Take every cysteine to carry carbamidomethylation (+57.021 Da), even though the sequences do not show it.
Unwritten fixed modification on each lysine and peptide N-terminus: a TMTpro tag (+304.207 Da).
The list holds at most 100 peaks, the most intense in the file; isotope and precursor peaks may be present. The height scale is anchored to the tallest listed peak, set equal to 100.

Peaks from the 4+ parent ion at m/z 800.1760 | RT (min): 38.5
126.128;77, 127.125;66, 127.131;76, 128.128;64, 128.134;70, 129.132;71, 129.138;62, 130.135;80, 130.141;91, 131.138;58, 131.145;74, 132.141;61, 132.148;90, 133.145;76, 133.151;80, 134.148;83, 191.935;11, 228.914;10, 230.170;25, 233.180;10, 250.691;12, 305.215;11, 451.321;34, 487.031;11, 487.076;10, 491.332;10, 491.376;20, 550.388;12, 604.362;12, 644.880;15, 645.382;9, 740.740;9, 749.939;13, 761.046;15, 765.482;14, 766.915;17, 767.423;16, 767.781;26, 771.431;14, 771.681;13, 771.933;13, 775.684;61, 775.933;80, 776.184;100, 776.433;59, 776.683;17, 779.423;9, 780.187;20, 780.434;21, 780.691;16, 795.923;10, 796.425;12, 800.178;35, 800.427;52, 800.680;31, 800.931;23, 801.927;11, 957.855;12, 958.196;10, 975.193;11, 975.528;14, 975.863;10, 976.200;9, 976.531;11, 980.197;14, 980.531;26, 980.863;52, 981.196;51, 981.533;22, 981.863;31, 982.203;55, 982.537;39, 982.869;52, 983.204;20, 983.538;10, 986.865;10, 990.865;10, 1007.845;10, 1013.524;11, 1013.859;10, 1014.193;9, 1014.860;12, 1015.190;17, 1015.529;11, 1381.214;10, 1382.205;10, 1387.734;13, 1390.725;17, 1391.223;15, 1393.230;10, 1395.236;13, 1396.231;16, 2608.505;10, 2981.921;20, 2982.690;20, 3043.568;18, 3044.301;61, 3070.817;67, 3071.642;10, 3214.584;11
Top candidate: AEVHKDEDS(ph)AKDDNTVK
Probability correct: 99%
Modifications: phosphorylation on S9; Calculated monoisotopic mass: 3196.6759 Da; Error: -0.3 ppm; Explained intensity: 60%; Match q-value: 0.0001; Protein match: ADP-ribose glycohydrolase MACROD2 (Macrod2, Q3UYG8); Order not fixed by the main ion series: A1-V3, H4-D6, E7-D8, A10-D13, N14-T15
Annotated peaks:
126.13	tag reporter
127.13	tag reporter
127.13	tag reporter
128.13	tag reporter
128.13	tag reporter
129.13	tag reporter
129.14	tag reporter
130.14	tag reporter
130.14	tag reporter
131.14	tag reporter
131.15	tag reporter
132.14	tag reporter
132.15	tag reporter
133.15	tag reporter
133.15	tag reporter
134.15	tag reporter
305.22	tag ion
451.32	y1
550.39	y2
604.36	b3
644.88	b6^2+
645.38	b6^2+ 13C
749.94	y8^2+
765.48	y4
766.92	b8^2+
767.42	b8^2+ 13C
775.68	precursor-H3PO4^4+
775.93	precursor-H3PO4^4+ 13C
776.18	precursor-H3PO4^4+ 13C2
776.43	precursor-H3PO4^4+ 13C3
795.92	precursor-NH3^4+
800.18	precursor^4+
800.43	precursor^4+ 13C
800.68	precursor^4+ 13C2
800.93	precursor^4+ 13C3

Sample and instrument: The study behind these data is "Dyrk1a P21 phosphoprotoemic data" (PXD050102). The specimen is from Mus musculus. Conditions of this sample: material: whole brain; time: postnatal day 21; extract: phosphopeptide immunoaffinity enrichment. Proteolysis: trypsin. Instrument: Orbitrap Fusion; fragmentation: HCD.